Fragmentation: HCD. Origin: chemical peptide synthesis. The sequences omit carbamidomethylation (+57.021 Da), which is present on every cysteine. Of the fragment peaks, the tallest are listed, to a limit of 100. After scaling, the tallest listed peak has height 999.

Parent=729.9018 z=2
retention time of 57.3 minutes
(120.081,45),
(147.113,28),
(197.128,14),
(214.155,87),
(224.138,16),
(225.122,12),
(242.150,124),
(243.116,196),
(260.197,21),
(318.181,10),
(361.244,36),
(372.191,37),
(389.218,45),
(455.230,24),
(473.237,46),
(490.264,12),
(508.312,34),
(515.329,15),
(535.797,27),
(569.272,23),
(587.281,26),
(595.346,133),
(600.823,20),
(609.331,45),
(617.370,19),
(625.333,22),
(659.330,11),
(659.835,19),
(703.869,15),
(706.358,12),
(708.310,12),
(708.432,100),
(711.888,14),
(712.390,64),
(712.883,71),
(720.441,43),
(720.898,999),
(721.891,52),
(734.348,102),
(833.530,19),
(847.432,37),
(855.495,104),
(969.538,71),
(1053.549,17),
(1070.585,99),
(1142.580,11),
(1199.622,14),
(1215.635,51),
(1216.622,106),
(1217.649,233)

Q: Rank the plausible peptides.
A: QLFTNFISFTLK (99%)

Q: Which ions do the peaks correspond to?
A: 120.08 -> immonium F; 147.11 -> y1; 214.16 -> a2; 224.14 -> b2-H2O; 225.12 -> b2-NH3; 242.15 -> b2; 260.20 -> y2; 361.24 -> y3; 372.19 -> b3-NH3; 389.22 -> b3; 473.24 -> b4-NH3; 490.26 -> b4; 508.31 -> y4; 535.80 -> y9^2; 587.28 -> b5-NH3; 595.35 -> y5; 600.82 -> y10-NH3^2; 609.33 -> y10^2; 708.43 -> y6; 720.90 -> prec-H2O^2; 734.35 -> b6-NH3; 847.43 -> b7-NH3; 855.50 -> y7; 969.54 -> y8; 1070.59 -> y9; 1217.65 -> y10

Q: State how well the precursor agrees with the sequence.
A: The mass error is -1.9 ppm, as the calculated m/z is 729.9032.

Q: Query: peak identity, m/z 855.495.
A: The peak at m/z 855.495 is y7: the last 7 residues (FISFTLK), charge 1+.

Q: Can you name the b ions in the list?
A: b2, b3 and b4.